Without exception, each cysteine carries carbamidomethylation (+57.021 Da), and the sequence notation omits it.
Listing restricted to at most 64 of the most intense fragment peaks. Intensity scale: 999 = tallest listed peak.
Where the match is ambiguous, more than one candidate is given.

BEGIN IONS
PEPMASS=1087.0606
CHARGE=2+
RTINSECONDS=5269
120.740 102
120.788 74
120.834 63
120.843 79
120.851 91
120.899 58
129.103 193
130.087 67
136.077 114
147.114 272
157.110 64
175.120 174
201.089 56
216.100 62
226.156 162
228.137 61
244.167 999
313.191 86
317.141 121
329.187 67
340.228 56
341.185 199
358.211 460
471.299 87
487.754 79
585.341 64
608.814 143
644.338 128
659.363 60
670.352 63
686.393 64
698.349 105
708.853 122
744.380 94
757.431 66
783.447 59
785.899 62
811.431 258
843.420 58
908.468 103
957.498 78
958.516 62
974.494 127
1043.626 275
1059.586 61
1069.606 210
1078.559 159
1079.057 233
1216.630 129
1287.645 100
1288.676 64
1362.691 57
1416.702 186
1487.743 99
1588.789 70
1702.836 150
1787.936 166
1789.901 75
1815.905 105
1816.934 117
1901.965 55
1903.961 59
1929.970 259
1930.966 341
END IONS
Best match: RCPGQVIYLEAEATNINPK, firm, 99%
Chemical formula: C94H153N27O30S; Theoretical neutral mass: 2172.0997 Da; Mass error: +3.2 ppm; Intensity explained: 75%; Bond coverage: 13 of 18; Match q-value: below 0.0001; Taxon: Candida albicans
Peak annotations: {"y1-H2O": 129.103, "y1-NH3": 130.087, "imm. Y": 136.077, "y1": 147.114, "internal EA": 201.089, "internal TN": 216.100, "y2-H2O": 226.156, "internal QV": 228.137, "y2": 244.167, "b2": 317.141, "internal TNI": 329.187, "y3-NH3": 341.185, "y3": 358.211, "y4": 471.299, "y5": 585.341, "b10++": 608.814, "b11++": 644.338, "a6": 670.352, "y6": 686.393, "b6": 698.349, "b12++": 708.853, "b13++": 744.380, "y7": 757.431, "b14-H2O++": 785.899, "b7": 811.431, "b15-NH3++": 843.420, "b16++": 908.468, "y9": 957.498, "b8": 974.494, "precursor-NH3++": 1078.559, "precursor-NH3++ isotope": 1079.057, "b10": 1216.630, "b11": 1287.645, "y12": 1362.691, "b12": 1416.702, "b13": 1487.743, "b14": 1588.789, "b15": 1702.836, "b16": 1815.905, "a17": 1901.965, "b17": 1929.970, "b17 isotope": 1930.966}

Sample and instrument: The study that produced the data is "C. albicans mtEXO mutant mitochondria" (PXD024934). The sample was obtained from Candida albicans. Conditions of this sample: material: isolated mitochondria; extract: FASP trypsin digest. Proteins were proteolysed with trypsin. How were the spectra acquired? On LTQ Orbitrap Elite, using HCD.